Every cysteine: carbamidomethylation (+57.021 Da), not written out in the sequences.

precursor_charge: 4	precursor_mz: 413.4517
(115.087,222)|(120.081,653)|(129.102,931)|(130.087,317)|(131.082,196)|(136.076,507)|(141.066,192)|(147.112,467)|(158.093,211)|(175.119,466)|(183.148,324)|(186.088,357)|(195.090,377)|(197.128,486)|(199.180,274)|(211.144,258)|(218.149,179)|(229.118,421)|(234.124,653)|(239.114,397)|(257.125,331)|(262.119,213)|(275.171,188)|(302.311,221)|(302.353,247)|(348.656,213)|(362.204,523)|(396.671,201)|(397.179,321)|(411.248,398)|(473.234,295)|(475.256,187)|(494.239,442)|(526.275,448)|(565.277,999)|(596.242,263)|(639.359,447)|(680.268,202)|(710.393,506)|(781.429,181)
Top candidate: GHSSSASAANAAIDHVR (0.90)
Modified residues: none
Molecular formula: C66H107N25O25
Precursor mass error: -5.6 ppm
Intensity explained: 25%
Bond coverage: 7 of 16
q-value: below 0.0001
Stretches of unproven order: G1-H2, S3-N10, H15-V16
Marked peaks: y1-NH3 = 158.09 | y1 = 175.12 | b2 = 195.09 | internal-AAN = 257.13 | y3 = 411.25 | y4 = 526.28 | b7-H2O = 596.24 | y5 = 639.36 | y6 = 710.39 | y7 = 781.43

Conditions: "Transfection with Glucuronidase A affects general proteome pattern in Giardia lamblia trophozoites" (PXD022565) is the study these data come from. The material is from Giardia duodenalis assemblage B. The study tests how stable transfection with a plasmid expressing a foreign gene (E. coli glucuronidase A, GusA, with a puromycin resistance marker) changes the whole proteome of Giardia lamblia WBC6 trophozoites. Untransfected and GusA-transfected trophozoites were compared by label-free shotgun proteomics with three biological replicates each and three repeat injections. Recorded for this sample: strain: WBC6; material: trophozoites; genotype: wild type (untransfected); medium: modified TYI-S-33. The protein sample was treated with trypsin for digestion. Acquisition details: instrument Q Exactive HF, fragmentation HCD.